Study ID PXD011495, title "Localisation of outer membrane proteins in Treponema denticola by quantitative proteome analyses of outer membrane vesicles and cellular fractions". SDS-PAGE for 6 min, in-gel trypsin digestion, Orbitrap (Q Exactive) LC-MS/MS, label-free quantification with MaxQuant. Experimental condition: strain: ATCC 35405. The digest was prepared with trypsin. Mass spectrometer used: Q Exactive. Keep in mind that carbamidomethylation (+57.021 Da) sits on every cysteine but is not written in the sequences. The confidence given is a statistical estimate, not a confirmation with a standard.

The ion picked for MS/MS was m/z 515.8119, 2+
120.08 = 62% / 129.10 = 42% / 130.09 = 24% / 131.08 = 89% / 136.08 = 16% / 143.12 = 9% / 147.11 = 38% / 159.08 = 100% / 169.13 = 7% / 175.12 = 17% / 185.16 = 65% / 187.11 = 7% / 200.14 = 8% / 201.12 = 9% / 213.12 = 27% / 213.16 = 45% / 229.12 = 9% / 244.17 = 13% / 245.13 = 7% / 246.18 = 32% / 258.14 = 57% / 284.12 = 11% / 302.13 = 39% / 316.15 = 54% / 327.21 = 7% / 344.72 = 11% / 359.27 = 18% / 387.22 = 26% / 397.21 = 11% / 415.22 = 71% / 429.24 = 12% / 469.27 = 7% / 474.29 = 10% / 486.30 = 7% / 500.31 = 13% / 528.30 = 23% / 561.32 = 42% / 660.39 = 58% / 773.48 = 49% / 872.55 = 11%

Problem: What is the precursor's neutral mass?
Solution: The neutral mass is 1029.609 Da, from (m/z − 1.00728) × 2.

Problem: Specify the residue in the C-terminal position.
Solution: Lysine, symbol K.

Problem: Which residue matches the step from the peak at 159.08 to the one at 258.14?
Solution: Gap 99.06: valine (V), residue mass 99.07.

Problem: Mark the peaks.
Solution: 147.11: y1 +K, 246.18: y2 +V, 359.27: y3 +L, 474.29: y4 +D, 561.32: y5 +S, 660.39: y6 +V, 773.48: y7 +L, 872.55: y8 +V, 159.08: b2 +SA, 258.14: b3 +V, 129.10: y1-H2O, 130.09: y1-NH3, 131.08: a2, 185.16: internal-VL-CO, 187.11: internal-VS, 201.12: internal-DL-CO, 213.16: internal-VL, 229.12: internal-DL, 284.12: internal-VSD-H2O, 302.13: internal-VSD, 316.15: internal-SDL, 415.22: internal-LVSD

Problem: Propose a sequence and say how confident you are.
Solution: SAVLVSDLVK (very strong, 99%)

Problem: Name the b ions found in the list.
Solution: b2 and b3.

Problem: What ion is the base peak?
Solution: The peak at m/z 159.08 belongs to b2, i.e. the first 2 residues (SA), charge 1+.